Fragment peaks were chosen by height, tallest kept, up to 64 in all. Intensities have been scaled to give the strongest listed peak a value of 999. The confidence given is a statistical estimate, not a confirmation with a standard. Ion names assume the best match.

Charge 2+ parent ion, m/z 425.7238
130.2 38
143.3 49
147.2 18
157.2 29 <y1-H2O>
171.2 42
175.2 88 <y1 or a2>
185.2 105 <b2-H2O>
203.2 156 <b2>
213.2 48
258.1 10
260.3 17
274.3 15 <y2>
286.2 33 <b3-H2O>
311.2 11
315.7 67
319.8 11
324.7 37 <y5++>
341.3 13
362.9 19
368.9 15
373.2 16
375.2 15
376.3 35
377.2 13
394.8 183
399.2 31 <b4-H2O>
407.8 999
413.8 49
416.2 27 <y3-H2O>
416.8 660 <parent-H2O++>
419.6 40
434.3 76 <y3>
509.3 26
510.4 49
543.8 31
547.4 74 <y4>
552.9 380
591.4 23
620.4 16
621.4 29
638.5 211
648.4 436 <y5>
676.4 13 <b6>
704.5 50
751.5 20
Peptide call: TTTLC(+57.02)VR (99%)
Modified residues: carbamidomethylation on C5 | Molecular formula: C34H63N11O12S | Share of listed intensity explained: 41% | Backbone bonds with an ion: 5 of 6 | From protein: ferredoxin--NADP(+) reductase (AB1Y20_018307, A0AB34JQG2) | Location: 151-157 | Organism: Prymnesium parvum | Neutral mass: 849.433 Da

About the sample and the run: Taxon: Prymnesium parvum. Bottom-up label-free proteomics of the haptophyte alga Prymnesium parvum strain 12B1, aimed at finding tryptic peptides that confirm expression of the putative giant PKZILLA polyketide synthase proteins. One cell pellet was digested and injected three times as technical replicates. Conditions of this sample: strain: 12B1; material: lyophilized cell pellet; extract: tryptic peptides (urea/SDS lysate). The sample was digested using trypsin. Instrument and fragmentation method: Orbitrap Fusion, CID. Fragment masses are of low resolution, good to about 0.5 m/z.